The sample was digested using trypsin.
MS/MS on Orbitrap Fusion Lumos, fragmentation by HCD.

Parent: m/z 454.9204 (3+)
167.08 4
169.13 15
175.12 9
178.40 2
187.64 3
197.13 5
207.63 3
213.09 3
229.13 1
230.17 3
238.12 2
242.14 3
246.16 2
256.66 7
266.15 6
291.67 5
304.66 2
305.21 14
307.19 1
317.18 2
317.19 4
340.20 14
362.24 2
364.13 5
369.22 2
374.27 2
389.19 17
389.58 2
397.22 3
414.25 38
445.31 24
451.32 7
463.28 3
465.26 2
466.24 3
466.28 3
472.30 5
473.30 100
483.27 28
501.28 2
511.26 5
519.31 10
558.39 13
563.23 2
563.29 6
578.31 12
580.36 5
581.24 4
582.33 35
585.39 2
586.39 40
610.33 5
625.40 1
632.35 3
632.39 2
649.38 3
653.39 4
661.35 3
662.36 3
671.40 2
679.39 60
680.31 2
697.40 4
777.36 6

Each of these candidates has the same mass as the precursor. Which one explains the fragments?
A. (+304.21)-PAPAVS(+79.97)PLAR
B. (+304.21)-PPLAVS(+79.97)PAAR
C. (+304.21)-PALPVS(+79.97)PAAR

C
The b and y ion matches total 3 for A, 7 for B and 11 for C.

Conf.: 0.99
Interpreted peaks: 473.30 b2, 679.39 y7-H3PO4, 586.39 b3, 414.25 y4, 582.33 y6-H3PO4, 483.27 y5-H3PO4, 445.31 a2, 389.19 y7++, 169.13 PV-CO internal, 305.21 cleaved tag, 340.20 y7-H3PO4++, 558.39 a3, 175.12 y1, 777.36 y7, 197.13 PV internal, 291.67 y6-H3PO4++, 364.13 PVS(+79.97) internal, 581.24 y5, 317.19 y3, 242.14 y5-H3PO4++, 207.63 y4++, 397.22 y4-NH3, 246.16 y2, 680.31 y6, 563.23 y5-H2O, 374.27 a1, 229.13 y2-NH3